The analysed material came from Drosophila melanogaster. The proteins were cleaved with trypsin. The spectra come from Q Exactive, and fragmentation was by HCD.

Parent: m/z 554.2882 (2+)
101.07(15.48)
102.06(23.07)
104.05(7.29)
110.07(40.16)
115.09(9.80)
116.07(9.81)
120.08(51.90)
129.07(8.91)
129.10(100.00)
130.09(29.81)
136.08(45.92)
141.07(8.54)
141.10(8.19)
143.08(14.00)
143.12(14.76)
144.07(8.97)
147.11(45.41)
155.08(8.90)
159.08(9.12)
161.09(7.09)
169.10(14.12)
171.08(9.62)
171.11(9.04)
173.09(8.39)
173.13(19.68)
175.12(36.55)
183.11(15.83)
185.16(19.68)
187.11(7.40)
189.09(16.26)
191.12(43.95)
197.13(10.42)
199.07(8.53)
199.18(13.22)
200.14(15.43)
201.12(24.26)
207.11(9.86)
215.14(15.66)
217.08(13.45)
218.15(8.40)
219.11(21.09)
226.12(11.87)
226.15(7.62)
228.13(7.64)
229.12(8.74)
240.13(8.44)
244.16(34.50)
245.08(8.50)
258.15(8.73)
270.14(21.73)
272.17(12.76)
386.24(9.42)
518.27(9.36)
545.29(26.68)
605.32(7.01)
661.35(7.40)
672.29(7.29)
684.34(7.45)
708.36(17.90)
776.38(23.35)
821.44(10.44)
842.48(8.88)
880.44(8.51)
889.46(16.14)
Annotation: y1 147.11; y2 218.15; y6 661.35; y7 776.38; y8 889.46; b2 219.11; y1-18 129.10; y1-17 130.09; y2-18 200.14; y2-17 201.12; y5-17(2+) 258.15; a2 191.12; Imm-E 102.06; Imm-F 120.08
Proposed peptide: AFLDEADKAK, probability 0.99
Modified residues: none | Theoretical neutral mass: 1106.5608 Da | Explained intensity: 38% | Backbone bonds with an ion: 5 of 9 | Protein match: Putative riboflavin kinase (Rfk, O76206) | Measured neutral mass: 1106.562 Da